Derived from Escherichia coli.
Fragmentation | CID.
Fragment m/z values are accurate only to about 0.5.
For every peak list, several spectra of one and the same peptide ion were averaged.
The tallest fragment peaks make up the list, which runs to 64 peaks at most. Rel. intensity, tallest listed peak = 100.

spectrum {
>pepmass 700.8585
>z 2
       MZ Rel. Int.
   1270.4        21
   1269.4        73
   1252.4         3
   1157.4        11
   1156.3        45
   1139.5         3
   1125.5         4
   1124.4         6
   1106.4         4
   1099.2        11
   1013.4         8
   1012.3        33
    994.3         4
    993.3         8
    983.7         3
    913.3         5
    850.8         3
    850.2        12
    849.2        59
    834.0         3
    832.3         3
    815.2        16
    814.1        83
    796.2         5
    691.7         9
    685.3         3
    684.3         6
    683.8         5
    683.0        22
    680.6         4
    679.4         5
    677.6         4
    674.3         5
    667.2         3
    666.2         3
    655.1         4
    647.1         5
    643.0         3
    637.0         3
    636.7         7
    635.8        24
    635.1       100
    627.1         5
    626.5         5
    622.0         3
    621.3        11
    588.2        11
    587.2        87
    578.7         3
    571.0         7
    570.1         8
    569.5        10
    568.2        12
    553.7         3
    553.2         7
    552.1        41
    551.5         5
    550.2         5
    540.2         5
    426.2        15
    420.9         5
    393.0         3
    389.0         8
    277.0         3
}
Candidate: LYPNVDFYSGII (confident, 99%)
Mods: none
Formula: C68H97N13O19
Calculated mass: 1399.7024 Da
Matched intensity: 61%
Protein match: Citrate synthase (gltA, P0ABH7)
Residues: 358-369
Peaks accounted for:
* 277.0 = b2
* 389.0 = y4
* 552.1 = y5
* 553.2 = y5+i
* 570.1 = b5-NH3
* 587.2 = b5
* 588.2 = b5+i
* 691.7 = precursor-H2O(2+)
* 796.2 = y7-H2O
* 814.1 = y7
* 815.2 = y7+i
* 849.2 = b7
* 850.2 = b7+i
* 913.3 = y8
* 1012.3 = b8
* 1013.4 = b8+i
* 1099.2 = b9
* 1106.4 = y10-H2O
* 1124.4 = y10
* 1125.5 = y10+i
* 1156.3 = b10
* 1157.4 = b10+i
* 1252.4 = b11-NH3
* 1269.4 = b11